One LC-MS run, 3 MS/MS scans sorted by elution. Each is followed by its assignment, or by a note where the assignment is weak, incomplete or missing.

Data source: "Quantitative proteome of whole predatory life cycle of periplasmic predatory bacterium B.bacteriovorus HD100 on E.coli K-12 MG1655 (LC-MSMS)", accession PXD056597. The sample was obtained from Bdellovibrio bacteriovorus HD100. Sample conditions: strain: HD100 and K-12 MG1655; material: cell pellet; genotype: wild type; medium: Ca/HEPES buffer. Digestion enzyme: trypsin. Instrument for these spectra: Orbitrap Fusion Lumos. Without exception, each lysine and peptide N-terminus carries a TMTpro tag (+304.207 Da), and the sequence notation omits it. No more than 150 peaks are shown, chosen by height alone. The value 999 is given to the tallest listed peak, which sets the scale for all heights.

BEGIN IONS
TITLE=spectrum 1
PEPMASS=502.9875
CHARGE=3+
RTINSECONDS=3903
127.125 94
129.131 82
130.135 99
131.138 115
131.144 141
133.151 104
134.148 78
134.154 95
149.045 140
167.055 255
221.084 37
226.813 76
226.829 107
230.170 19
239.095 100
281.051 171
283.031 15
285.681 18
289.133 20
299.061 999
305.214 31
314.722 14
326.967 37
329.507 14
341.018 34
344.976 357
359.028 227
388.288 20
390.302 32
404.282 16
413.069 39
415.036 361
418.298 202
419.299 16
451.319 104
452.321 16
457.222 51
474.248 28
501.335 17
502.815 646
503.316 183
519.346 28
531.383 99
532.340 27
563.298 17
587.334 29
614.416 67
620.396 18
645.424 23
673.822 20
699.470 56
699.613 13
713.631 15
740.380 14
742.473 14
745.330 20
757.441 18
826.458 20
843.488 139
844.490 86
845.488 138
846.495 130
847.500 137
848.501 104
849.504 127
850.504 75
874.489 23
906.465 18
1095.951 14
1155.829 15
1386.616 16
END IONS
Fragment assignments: none
Likeliest peptide: no confident match

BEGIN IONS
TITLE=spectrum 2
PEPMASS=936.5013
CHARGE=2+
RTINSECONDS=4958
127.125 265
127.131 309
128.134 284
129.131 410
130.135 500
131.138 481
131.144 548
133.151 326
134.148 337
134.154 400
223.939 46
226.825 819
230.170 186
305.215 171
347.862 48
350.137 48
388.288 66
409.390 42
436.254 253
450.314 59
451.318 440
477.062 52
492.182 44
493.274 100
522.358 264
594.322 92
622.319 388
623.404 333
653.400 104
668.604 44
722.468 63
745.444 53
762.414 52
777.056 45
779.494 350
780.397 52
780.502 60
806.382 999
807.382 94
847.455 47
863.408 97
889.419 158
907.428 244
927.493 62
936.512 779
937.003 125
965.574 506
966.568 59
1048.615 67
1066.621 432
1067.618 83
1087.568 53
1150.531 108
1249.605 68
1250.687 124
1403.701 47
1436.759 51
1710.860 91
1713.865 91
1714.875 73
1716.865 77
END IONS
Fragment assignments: none
Likeliest peptide: no reliable match

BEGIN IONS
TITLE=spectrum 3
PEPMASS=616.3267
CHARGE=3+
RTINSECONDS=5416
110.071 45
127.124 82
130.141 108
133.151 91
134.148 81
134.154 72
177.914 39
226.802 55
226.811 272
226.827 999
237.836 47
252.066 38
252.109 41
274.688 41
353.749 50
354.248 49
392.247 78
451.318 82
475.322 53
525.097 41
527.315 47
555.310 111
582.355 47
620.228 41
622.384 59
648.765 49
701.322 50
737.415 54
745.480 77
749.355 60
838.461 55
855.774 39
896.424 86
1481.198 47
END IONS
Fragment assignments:
- 749.36: y6
- 896.42: y7 +F
- 475.32: b2 +VA
- 622.38: b3 +F
- 737.42: b4 +D
- 838.46: b5 +T
- 127.12: tag reporter
- 130.14: tag reporter
- 133.15: tag reporter
- 134.15: tag reporter
- 134.15: tag reporter
Likeliest peptide: VAFDTIFENPFSR
Conf.: 90%
Bonds covered: 6 of 12
Protein match: MBL fold metallo-hydrolase (Bd3665, Q6MH89)
Protein's organism: Bdellovibrio bacteriovorus
Order not shown by the fragments: V1-A2, E8-R13